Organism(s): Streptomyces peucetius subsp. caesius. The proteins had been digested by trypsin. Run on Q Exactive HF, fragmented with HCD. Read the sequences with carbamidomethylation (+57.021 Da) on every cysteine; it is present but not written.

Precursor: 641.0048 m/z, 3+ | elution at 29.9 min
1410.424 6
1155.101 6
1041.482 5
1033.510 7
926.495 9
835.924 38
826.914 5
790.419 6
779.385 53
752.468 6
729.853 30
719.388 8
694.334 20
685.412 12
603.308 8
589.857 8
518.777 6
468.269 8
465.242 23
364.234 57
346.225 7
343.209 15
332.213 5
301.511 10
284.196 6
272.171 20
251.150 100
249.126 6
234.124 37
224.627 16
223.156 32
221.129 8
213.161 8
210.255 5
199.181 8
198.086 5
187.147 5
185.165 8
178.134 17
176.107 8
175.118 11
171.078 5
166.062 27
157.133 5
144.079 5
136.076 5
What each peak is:
175.118 y1+ +R
272.171 y2+ +P
685.412 y6+
343.209 y6++
465.242 y8++ +ED
694.334 y14++
729.853 y15++ +A
779.385 y16++ +V
835.924 y17++ +L
603.308 y18+++ +H
251.150 b2+ +LH
364.234 b3+ +L
468.269 y4-NH3+
826.914 y17-H2O++
346.225 b3-H2O+
223.156 a2+
185.165 int(LV-CO)
213.161 int(LV)
284.196 int(LVA)
Proposed sequence: LHLVAASGAGDEDTVGRPR (0.90)
Calculated mass: 1919.9813 Da
Error: +5.8 ppm
Cleavages seen: 9 of 18
Order taken from the database: A6-D11, E12-D13, T14-R17